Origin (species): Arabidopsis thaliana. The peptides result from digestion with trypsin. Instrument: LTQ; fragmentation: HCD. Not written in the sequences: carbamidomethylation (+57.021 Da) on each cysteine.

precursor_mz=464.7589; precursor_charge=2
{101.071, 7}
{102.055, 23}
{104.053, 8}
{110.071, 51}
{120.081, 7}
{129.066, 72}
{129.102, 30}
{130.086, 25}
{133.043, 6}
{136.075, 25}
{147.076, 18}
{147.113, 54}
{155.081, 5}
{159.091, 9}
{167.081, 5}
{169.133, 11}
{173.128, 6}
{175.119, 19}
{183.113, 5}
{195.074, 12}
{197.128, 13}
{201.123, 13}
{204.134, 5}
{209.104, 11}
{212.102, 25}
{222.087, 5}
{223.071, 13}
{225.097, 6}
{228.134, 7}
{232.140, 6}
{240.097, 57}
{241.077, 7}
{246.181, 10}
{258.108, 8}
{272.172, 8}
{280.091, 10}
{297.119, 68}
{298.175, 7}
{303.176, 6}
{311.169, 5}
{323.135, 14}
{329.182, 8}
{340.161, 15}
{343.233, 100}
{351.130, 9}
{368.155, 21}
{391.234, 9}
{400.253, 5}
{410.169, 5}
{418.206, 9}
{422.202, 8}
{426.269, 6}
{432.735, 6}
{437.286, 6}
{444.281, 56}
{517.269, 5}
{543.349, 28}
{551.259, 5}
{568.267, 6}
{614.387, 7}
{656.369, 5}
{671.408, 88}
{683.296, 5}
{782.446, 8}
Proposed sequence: EQGAVTPVK
Confidence in the match: 75%
Next best: QEGAVTPVK (20%)
The evidence is split between these peptides.
Matched peaks for the first candidate: 101.07 (immonium Q) | 102.06 (a1+) | 129.07 (internal-GA) | 129.10 (y1-H2O+) | 130.09 (y1-NH3+) | 147.11 (y1+) | 169.13 (internal-PV-CO) | 173.13 (internal-VT-CO) | 183.11 (internal-VT-H2O) | 197.13 (internal-PV) | 201.12 (internal-VT) | 228.13 (internal-GAV) | 240.10 (b2-H2O+) | 246.18 (y2+) | 258.11 (b2+) | 297.12 (b3-H2O+) | 298.18 (internal-VTP) | 329.18 (internal-GAVT) | 343.23 (y3+) | 368.16 (b4-H2O+) | 391.23 (y8-H2O++) | 426.27 (y4-H2O+) | 444.28 (y4+) | 543.35 (y5+) | 568.27 (b6-H2O+) | 614.39 (y6+) | 671.41 (y7+) | 782.45 (y8-NH3+)